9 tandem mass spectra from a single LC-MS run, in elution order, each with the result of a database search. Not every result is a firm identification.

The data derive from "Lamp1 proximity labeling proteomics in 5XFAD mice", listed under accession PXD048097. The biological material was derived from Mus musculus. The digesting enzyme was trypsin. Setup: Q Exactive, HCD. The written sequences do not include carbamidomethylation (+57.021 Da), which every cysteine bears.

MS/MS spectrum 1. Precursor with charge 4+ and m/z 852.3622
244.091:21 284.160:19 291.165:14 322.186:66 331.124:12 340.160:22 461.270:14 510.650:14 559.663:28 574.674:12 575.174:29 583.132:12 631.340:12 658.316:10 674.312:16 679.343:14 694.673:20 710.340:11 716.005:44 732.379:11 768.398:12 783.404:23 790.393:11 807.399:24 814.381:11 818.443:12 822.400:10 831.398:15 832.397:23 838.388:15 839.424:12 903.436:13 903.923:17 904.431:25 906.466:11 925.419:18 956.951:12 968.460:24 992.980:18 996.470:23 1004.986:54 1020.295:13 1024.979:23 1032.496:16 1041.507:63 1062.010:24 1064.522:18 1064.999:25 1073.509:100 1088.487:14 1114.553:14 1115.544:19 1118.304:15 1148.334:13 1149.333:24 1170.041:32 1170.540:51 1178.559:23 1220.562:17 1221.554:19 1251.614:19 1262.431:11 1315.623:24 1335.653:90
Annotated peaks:
y3: 291.165
internal-PGGQ: 340.160
y5: 461.270
y7-CH4SO: 631.340
y12++: 658.316
y20+++: 716.005
y8-CH4SO: 768.398
y8-H2O: 814.381
y15++: 822.400
y8: 832.397
y9: 903.436
y16++: 903.923
y16++ iso1: 904.431
y19-CH4SO++: 992.980
y18++: 996.470
y19++: 1024.979
y20-CH4SO++: 1041.507
y20-NH3++: 1064.999
y20++: 1073.509
b10: 1148.334
y11: 1178.559
y12-CH4SO: 1251.614
y12: 1315.623
Leading candidate: SGNSDVYENEIPGGQYTNLHFQAHSM(+15.99)GLGSK plus an iron(III) ion in place of three protons (+52.911 Da), site not determined, speculative, 20%; alternatively SGNSDVYENEIPGGQYTNLHFQAH(+15.99)SMGLGSK plus an iron(III) ion in place of three protons (+52.911 Da), site not determined, speculative, 20%; alternatively none of these, tentative, 60%
The doubt is over which residue is modified.

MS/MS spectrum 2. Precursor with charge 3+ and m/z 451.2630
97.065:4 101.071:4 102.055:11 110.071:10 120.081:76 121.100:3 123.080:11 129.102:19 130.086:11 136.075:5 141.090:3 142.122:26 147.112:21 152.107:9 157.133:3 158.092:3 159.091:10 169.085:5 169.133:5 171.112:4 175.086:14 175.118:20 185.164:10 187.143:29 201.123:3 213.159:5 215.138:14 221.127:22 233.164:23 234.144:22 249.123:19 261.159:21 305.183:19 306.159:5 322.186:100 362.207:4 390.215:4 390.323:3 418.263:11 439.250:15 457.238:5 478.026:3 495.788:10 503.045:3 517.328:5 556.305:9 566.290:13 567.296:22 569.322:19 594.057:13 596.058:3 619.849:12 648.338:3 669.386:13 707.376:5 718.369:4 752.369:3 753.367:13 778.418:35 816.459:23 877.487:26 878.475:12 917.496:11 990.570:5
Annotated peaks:
imm(Q): 101.071
imm(F): 120.081
y1-NH3: 158.092
internal-VA: 171.112
y1: 175.118
internal-LV-CO: 185.164
a2: 187.143
internal-LV: 213.159
b2: 215.138
internal-TF-CO: 221.127
internal-FL-CO: 233.164
internal-TF: 249.123
internal-FL: 261.159
y2: 322.186
b3: 362.207
y7++: 439.250
internal-AQK(+14.02)D: 457.238
y8++: 495.788
y9++: 569.322
y10++: 619.849
y5: 707.376
y6: 778.418
y7: 877.487
y8: 990.570
Leading candidate: LTFLVAQK(+14.02)DFR, fair, 70%; alternatively LTFLVAQKD(+14.02)FR, speculative, 15%
The doubt is over which residue is modified.
Protein match: Acetyl-CoA carboxylase 1 (Acaca, Q5SWU9)
Position in protein: 1326-1336

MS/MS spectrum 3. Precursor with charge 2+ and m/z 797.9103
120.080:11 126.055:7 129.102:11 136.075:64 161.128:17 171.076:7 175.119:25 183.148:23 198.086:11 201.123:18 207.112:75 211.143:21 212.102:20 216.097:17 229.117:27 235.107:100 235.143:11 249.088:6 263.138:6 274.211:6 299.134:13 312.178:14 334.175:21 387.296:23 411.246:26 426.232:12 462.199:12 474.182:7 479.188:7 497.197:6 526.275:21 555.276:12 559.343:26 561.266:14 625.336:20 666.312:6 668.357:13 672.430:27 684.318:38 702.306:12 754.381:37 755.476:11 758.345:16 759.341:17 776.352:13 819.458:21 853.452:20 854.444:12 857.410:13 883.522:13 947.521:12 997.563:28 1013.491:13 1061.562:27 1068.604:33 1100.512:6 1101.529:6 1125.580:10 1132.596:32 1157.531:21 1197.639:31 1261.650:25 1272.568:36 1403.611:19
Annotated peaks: nothing assigned
Leading candidate: no confident match

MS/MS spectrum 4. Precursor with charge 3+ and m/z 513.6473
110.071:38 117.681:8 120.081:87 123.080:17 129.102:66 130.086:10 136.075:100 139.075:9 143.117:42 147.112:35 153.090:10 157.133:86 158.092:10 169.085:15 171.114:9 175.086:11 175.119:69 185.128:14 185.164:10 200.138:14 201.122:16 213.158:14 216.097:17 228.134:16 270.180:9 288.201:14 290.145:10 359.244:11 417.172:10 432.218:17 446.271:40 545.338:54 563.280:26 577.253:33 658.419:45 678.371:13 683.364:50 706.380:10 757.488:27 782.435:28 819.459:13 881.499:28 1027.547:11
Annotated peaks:
y1-NH3: 158.092
y1: 175.119
y2: 288.201
y3: 359.244
y4: 446.271
y5: 545.338
y6: 658.419
b6: 683.364
y7: 757.488
b7: 782.435
b8: 881.499
Leading candidate: KPTLNEVVIVSAIR, firm, 99%
Monoisotopic mass: 1537.9192 Da
Explained intensity: 32%
Backbone bonds with an ion: 8 of 13
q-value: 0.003
Protein match: Acetyl-CoA acetyltransferase, mitochondrial (Acat1, Q8QZT1)
Position in protein: 33-46

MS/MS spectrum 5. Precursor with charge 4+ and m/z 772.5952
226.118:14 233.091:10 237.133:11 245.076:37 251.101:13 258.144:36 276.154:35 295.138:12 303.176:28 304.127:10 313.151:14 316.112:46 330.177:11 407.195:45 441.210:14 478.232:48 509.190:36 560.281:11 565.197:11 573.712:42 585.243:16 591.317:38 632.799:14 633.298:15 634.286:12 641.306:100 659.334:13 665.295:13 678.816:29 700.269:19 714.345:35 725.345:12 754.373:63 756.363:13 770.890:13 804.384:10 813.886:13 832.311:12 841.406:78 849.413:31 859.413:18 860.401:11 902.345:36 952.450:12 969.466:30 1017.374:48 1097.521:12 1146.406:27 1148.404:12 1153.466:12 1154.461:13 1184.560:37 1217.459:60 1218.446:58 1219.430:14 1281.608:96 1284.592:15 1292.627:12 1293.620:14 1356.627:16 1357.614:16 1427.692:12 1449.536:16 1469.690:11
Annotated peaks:
internal-GPA: 226.118
internal-YS-H2O: 233.091
internal-HV: 237.133
internal-DE: 245.076
internal-YS: 251.101
y2-H2O: 258.144
y2: 276.154
internal-PSQ-H2O: 295.138
internal-PSQ: 313.151
internal-ADE: 316.112
y3: 407.195
internal-PSQQ: 441.210
y4: 478.232
b9++: 509.190
b10-NH3++: 565.197
b10++: 573.712
b5: 585.243
y5: 591.317
y11-NH3++: 632.799
y11-NH3++ iso1: 633.298
y11++: 641.306
b6: 700.269
y13++: 725.345
y6: 754.373
y7: 841.406
b8: 902.345
y8-NH3: 952.450
y8: 969.466
b9: 1017.374
y9: 1097.521
b10: 1146.406
y10: 1184.560
b11: 1217.459
y11: 1281.608
b13-H2O: 1449.536
Leading candidate: NSM(+15.99)HVDMADEAYSIGPAPSQQSYLAMEK via the M+1 peak, good, 95%
Monoisotopic mass: 3085.3467 Da
Explained intensity: 70%
Backbone bonds with an ion: 17 of 27
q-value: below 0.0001
Protein match: Methylcrotonoyl-CoA carboxylase subunit alpha, mitochondrial (Mccc1, Q99MR8)
Position in protein: 81-108

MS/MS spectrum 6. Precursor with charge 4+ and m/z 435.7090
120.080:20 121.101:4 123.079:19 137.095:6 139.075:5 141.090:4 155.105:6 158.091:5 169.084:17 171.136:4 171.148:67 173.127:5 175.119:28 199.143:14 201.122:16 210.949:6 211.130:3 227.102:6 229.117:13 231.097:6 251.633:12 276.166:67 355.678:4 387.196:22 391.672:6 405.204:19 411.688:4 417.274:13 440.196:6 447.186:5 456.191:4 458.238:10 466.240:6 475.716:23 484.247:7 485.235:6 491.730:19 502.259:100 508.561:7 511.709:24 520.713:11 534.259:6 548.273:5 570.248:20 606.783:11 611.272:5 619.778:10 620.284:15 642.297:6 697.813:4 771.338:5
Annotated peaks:
imm(F): 120.080
y1-NH3: 158.091
a2: 171.148
internal-SI-CO: 173.127
y1: 175.119
b2: 199.143
internal-SI: 201.122
internal-PE: 227.102
internal-VE: 229.117
internal-ET: 231.097
y4++: 251.633
y2: 276.166
y3-H2O: 387.196
y3: 405.204
y4-H2O: 484.247
y4-NH3: 485.235
y4: 502.259
y10++: 606.783
y11++: 642.297
y12-H2O++: 697.813
y13++: 771.338
Leading candidate: VVEEAPSIFLDPETR and a calcium ion in place of two protons (+37.947 Da), position not fixed by the fragments, good, 90%
Protein match: Propionyl-CoA carboxylase alpha chain, mitochondrial (Pcca, Q91ZA3)
Position in protein: 295-309

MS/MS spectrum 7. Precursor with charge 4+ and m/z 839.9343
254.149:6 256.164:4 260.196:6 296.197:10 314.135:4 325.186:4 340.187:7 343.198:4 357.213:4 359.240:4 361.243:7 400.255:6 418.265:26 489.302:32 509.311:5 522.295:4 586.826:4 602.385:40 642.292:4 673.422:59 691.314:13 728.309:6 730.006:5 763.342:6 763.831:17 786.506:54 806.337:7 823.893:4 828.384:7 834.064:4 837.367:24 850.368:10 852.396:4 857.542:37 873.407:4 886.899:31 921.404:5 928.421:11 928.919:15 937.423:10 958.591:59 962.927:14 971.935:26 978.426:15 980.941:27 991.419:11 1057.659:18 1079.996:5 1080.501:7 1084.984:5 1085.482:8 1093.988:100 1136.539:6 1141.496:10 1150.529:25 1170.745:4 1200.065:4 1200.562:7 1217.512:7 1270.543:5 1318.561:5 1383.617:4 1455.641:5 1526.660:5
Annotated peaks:
internal-ALA: 256.164
y2: 260.196
internal-SPE: 314.135
internal-PEI: 340.187
internal-IAGT: 343.198
internal-TALA: 357.213
y3: 361.243
y4-H2O: 400.255
y4: 418.265
y5: 489.302
y6: 602.385
y7: 673.422
b6: 691.314
b13++: 728.309
b14++: 763.831
y8: 786.506
b7: 806.337
b23+++: 834.064
b15++: 837.367
y9: 857.542
b16++: 886.899
b17-H2O++: 928.421
b17-NH3++: 928.919
b17++: 937.423
y10: 958.591
b18-H2O++: 971.935
b18++: 980.941
b9: 991.419
y11: 1057.659
b20-H2O++: 1084.984
b20-NH3++: 1085.482
b20++: 1093.988
b21++: 1150.529
y12: 1170.745
b22++: 1200.065
b22++ iso1: 1200.562
b11: 1217.512
b12: 1318.561
b14: 1526.660
Leading candidate: N(+0.98)FTGRNDANPETHAFVTSPEIVTALAIAGTLK, tentative, 60%; alternatively NFTGRN(+0.98)DANPETHAFVTSPEIVTALAIAGTLK, tentative, 40%
The doubt is over which residue is modified.
Protein match: Aconitate hydratase, mitochondrial (Aco2, Q99KI0)
Position in protein: 475-506

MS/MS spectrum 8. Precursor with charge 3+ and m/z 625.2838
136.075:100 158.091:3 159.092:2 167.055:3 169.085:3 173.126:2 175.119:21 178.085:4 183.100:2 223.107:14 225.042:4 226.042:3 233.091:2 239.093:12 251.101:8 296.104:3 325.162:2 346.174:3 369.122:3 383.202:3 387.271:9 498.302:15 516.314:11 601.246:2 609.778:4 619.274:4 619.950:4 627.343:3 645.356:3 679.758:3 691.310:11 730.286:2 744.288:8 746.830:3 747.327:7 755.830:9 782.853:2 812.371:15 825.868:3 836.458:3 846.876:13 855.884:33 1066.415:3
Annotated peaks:
imm(Y): 136.075
y1-NH3: 158.091
y1: 175.119
a2: 223.107
b2-H2O: 233.091
b2: 251.101
b3-H2O: 346.174
y3: 387.271
y4-H2O: 498.302
y4: 516.314
y10++: 609.778
p-H2O+++: 619.274
y11++: 691.310
y12-H2O++: 746.830
y12++: 755.830
y13++: 812.371
y14-H2O++: 846.876
y14++: 855.884
Leading candidate: YSLEYYMGLAEELVR with a calcium ion in place of two protons (+37.947 Da) (unlocalised), good, 90%

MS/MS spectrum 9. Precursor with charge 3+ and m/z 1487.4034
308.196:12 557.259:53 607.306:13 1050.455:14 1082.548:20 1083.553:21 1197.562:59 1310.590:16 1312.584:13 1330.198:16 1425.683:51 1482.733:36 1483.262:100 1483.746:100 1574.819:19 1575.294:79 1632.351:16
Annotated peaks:
internal-PPL: 308.196
y4: 557.259
internal-PPLPSD: 607.306
b9: 1050.455
y9: 1082.548
y9 iso1: 1083.553
y10: 1197.562
b11: 1310.590
y11: 1312.584
y12: 1425.683
y26++: 1482.733
y28++: 1574.819
Leading candidate: LWESM(+15.99)STQAFLPSPPLPSDILTYTELVLDDQGQLVHMNR via the M+2 peak, tentative, 50%; alternatively LW(+15.99)ESMSTQAFLPSPPLPSDILTYTELVLDDQGQLVHMNR via the M+2 peak, speculative, 5%; alternatively none of these, tentative, 45%
The doubt is over which residue is modified.